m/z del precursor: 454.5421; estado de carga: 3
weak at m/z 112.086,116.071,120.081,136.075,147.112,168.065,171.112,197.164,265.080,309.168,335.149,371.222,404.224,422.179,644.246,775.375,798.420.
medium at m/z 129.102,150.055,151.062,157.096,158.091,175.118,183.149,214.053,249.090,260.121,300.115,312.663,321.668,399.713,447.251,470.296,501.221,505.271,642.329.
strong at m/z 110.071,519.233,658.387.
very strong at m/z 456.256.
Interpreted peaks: y1 +R 175.12, y2 +C(cam) 335.15, y3 +S 422.18, y4 +P 519.23, y4^2+ 260.12, b3 +KIE 371.22, b4 +V 470.30, b5^2+ +M(ox) 309.17, y1-17 158.09, y4-18 501.22, y5-17^2+ 300.12, imm. R-17 112.09
Match: KIEVM(ox)EN(-nh3)PSC(cam)R
Chance of being right: 75%
Competing matches: anything else, 25%
Precursor neutral mass: 1360.604 Da

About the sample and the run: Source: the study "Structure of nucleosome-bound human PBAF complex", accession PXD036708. Source species: Homo sapiens. PBAF (expressed in Expi293F cells) mixed 1:1 with acetylated nucleosome plus ADP-BeF3, cross-linked with DSS, acetone precipitated, reduced, alkylated, trypsin digested, C18 desalted; EASY-nLC, Q Exactive DDA, pLink2 analysis. Sample details: strain: Expi293F; material: purified recombinant PBAF complex bound to acetylated nucleosome; treatment: DSS cross-linking with ADP-BeF3. Digestion of the proteins employed trypsin. Instrument and fragmentation method: Q Exactive, HCD.